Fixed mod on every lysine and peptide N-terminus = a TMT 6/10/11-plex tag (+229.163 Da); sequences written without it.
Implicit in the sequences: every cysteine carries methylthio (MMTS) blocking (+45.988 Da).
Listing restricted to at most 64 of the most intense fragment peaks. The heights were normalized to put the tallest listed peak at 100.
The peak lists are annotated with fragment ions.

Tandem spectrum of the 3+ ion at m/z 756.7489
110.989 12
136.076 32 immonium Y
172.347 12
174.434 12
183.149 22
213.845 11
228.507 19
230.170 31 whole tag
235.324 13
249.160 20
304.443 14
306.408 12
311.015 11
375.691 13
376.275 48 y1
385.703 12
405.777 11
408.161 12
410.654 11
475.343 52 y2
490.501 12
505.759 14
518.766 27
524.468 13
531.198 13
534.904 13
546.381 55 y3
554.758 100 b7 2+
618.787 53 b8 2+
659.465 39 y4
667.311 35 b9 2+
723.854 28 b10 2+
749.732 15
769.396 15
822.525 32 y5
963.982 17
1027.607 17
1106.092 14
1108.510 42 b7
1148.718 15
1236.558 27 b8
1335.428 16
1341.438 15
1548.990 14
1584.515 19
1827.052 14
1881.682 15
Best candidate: YRGEEEDQPIYLAVK
P(correct): 99%
Chemical formula: C97[13C]8H164N22[15N]2O31 | Theoretical neutral mass: 2267.2203 Da | Precursor error: +2.0 ppm | Share of listed intensity explained: 54% | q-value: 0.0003 | Source protein: Neudesin (NENF, G1T006) | Residues: 41-55 | Protein's organism: Oryctolagus cuniculus | Neutral mass: 2267.225 Da | Order not shown by the fragments: Y1-D7

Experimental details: Species sampled: Oryctolagus cuniculus. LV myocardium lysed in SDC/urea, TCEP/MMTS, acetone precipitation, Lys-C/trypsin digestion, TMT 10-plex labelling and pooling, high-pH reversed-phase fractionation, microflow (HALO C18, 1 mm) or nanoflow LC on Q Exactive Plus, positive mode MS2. Proteolysis: trypsin. Fragmented using HCD.